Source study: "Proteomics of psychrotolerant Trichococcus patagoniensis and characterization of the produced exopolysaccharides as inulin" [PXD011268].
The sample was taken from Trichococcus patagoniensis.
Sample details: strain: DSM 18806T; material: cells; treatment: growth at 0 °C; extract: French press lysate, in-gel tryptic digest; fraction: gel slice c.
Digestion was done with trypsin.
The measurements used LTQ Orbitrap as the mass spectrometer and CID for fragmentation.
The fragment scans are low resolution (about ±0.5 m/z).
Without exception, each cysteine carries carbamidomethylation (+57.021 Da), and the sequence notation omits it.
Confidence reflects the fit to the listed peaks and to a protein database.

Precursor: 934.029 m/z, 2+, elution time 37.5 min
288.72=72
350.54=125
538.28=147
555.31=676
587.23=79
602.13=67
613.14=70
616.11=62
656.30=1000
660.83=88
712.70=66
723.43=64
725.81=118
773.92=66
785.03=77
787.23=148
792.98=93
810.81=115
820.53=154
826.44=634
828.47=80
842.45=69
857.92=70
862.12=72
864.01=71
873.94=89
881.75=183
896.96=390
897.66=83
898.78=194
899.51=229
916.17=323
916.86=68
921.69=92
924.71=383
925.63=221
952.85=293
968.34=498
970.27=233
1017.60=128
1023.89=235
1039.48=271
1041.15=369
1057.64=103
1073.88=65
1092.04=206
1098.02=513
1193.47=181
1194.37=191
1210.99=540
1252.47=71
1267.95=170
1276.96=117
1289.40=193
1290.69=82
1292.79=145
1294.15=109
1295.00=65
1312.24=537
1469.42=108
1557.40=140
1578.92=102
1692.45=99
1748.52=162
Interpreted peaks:
| m/z | ion |
|---|---|
| 555.31 | y5+ |
| 656.30 | y6+ |
| 826.44 | y8+ |
| 897.66 | y9+ |
| 968.34 | y10+ |
| 1039.48 | y11+ |
| 587.23 | b5+ |
| 828.47 | b7+ |
| 899.51 | b8+ |
| 970.27 | b9+ |
| 1041.15 | b10+ |
| 1312.24 | b13+ |
| 538.28 | y5-NH3+ |
| 1193.47 | b12-H2O+ |
| 1194.37 | b12-NH3+ |
| 924.71 | prec-H2O++ |
Putative peptide: QLTDEQLAAAGITPGLIR
Estimated confidence: 0.90
Other possibilities: n/a
Mods: none
Elemental formula: C81H139N23O27
Theoretical neutral mass: 1866.0211 Da
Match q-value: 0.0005
Source protein: O-acetylhomoserine (Thiol)-lyase (C8U37_101176, A0A2T5IR78)
Protein positions: 382-399
Protein's organism: Trichococcus patagoniensis
Precursor neutral mass: 1866.043 Da